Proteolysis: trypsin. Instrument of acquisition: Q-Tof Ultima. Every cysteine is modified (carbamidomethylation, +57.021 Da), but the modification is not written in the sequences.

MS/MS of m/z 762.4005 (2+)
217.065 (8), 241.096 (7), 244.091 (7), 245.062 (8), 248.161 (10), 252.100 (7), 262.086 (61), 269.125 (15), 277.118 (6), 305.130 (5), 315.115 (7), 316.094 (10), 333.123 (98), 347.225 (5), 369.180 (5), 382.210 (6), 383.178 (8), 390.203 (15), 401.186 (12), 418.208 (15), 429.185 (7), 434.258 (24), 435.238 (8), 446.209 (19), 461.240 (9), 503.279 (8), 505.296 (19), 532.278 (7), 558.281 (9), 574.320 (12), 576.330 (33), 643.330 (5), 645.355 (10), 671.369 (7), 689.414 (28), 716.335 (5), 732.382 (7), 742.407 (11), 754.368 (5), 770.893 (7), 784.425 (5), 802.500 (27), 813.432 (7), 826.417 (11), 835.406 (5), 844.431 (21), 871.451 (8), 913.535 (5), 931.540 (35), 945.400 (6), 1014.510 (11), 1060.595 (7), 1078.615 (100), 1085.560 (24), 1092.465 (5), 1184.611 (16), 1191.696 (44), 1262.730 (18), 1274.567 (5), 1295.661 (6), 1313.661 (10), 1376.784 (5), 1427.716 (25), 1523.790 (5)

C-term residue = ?
K, that is, lysine.

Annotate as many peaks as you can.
{"y2": 248.161, "y3": 347.225, "y4": 434.258, "y5": 505.296, "y6": 576.330, "y7": 689.414, "y8": 802.500, "y9": 931.540, "y10": 1078.615, "y11": 1191.696, "y12": 1262.730, "y13": 1376.784, "b2": 262.086, "b3": 333.123, "b4": 446.209, "b7": 835.406, "y9-H2O": 913.535, "y10-H2O": 1060.595, "b2-NH3": 245.062, "b3-CH4SO": 269.125, "b3-H2O": 315.115, "b3-NH3": 316.094, "b4-CH4SO": 382.210, "b4-NH3": 429.185, "a3": 305.130, "a4": 418.208, "internal FE": 277.118, "internal IFE": 390.203, "internal AIFE": 461.240}

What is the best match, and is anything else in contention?
M[Oxidation]NAIFEIIAASVTK (99%)

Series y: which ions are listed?
y2, y3, y4, y5, y6, y7, y8, y9, y10, y11, y12 and y13.